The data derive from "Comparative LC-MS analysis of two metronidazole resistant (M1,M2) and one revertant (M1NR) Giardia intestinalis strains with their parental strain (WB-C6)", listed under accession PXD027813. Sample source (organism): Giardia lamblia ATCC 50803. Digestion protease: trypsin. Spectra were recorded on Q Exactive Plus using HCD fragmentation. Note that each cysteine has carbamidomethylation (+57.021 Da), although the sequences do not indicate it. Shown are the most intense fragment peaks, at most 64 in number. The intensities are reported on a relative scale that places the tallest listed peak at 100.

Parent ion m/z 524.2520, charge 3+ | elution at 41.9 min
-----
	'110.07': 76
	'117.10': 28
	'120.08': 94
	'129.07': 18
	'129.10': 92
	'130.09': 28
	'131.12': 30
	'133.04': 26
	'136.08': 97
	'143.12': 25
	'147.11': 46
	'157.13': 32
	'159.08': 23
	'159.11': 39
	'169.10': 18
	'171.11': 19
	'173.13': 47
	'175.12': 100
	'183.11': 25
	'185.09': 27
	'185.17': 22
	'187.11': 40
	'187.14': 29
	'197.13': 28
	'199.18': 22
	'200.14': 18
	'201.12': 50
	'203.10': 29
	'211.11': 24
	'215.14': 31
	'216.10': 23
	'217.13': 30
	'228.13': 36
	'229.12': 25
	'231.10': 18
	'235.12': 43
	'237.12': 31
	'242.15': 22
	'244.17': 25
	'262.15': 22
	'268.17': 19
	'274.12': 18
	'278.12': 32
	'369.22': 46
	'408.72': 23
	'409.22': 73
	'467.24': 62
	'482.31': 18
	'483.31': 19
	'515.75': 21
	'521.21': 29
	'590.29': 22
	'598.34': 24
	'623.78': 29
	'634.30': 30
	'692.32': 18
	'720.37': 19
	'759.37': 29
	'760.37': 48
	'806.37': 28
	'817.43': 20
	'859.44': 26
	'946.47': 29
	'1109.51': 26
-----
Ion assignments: H immonium = 110.07 | F immonium = 120.08 | C(cam) immonium = 133.04 | y1 = 175.12 | a2 = 200.14 | b2-NH3 = 211.11 | b2 = 228.13 | y4 = 521.21 | y10^2+ = 623.78 | y5 = 634.30 | y9 = 1109.51
Peptide matches:
- VQPHEQFALDCAR	0.99
Modified residues: only the fixed ones; Monoisotopic mass: 1569.7358 Da; Mass error: -1.0 ppm; Bond coverage: 6 of 12; From protein: Uncharacterized protein (GL50803_0090122, A0A644F5D1); Neutral mass: 1569.734 Da; Residues the ladder does not order: V1-Q2, E5-A8, D10-A12